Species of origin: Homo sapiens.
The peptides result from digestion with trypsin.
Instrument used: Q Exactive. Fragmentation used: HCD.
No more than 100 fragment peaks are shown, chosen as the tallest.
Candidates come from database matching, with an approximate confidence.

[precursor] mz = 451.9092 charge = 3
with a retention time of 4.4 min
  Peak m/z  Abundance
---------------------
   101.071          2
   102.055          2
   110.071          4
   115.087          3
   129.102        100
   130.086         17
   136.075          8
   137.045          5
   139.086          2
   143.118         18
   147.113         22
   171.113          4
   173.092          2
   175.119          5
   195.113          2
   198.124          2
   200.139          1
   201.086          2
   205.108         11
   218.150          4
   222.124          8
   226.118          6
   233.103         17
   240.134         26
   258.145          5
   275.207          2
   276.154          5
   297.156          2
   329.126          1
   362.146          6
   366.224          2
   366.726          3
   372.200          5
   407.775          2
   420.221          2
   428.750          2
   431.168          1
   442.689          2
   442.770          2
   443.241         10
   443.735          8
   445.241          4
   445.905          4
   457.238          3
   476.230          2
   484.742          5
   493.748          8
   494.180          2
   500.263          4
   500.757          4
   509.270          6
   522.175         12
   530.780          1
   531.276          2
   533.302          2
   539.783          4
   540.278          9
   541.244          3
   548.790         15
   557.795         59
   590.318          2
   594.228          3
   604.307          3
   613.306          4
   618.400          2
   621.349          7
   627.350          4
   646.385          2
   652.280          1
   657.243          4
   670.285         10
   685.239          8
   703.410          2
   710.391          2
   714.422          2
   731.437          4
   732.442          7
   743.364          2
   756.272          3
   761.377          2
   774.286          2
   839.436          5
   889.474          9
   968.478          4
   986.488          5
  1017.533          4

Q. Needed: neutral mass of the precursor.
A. Mass (neutral) 1352.706 Da, computed as (m/z − 1.00728) × 3.

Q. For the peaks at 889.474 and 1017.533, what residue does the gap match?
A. The two peaks differ by 128.059; this matches glutamine (Q), residue mass 128.059.

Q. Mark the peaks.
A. y1+ +K = 147.113 | y2+ +E = 276.154 | y7+ = 889.474 | y7++ = 445.241 | y8+ +Q = 1017.533 | y8++ = 509.270 | y9++ +P = 557.795 | y9+++ = 372.200 | b2+ +(-17.03)-QK = 240.134 | b9++ = 539.783 | b10++ +E = 604.307 | y1-H2O+ = 129.102 | y1-NH3+ = 130.086 | y2-H2O+ = 258.145 | y8-H2O++ = 500.263 | y8-NH3++ = 500.757 | y9-H2O++ = 548.790 | b2-H2O+ = 222.124 | b9-H2O++ = 530.780 | b9-NH3++ = 531.276 | p-H2O+++ = 445.905 | int PQA = 297.156 | int PQAERK = 710.391 | Imm-Q = 101.071 | Imm-E = 102.055

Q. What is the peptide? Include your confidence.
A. (-17.03)-QKPQAERKEEK - confident, 99%